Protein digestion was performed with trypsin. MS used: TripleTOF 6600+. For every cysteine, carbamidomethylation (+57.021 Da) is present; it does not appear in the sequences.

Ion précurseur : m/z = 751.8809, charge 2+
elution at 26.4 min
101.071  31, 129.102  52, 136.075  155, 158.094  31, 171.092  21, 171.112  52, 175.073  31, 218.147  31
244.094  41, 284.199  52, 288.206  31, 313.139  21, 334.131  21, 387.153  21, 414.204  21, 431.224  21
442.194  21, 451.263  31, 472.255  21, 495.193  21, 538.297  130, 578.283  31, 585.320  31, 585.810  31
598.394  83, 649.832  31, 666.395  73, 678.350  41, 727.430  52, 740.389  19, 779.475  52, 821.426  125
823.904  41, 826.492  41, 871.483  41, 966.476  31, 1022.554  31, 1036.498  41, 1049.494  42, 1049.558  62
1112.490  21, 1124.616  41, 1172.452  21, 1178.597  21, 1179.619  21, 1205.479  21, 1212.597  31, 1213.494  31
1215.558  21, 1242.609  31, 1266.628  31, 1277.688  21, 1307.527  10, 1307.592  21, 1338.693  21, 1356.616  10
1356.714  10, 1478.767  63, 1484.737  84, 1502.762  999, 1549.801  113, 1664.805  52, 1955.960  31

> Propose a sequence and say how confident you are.
FGEFNELKSYLR (90%)

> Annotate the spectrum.
1502.76  precursor
136.08  Y immonium
538.30  y4
666.40  y5
779.48  y6
678.35  y11(2+)
158.09  y1-17
288.21  y2
451.26  y3
585.32  y9(2+)
649.83  y10(2+)
1022.55  y8
1215.56  b10
1338.69  y11-17
Likely also present: VALKYDMIDYQDASNVDDKGVQFTIR, 4+, precursor 751.87. Ions: b2 171.11, b7 821.43, b10 1212.60, y11 1277.69, y14 1549.80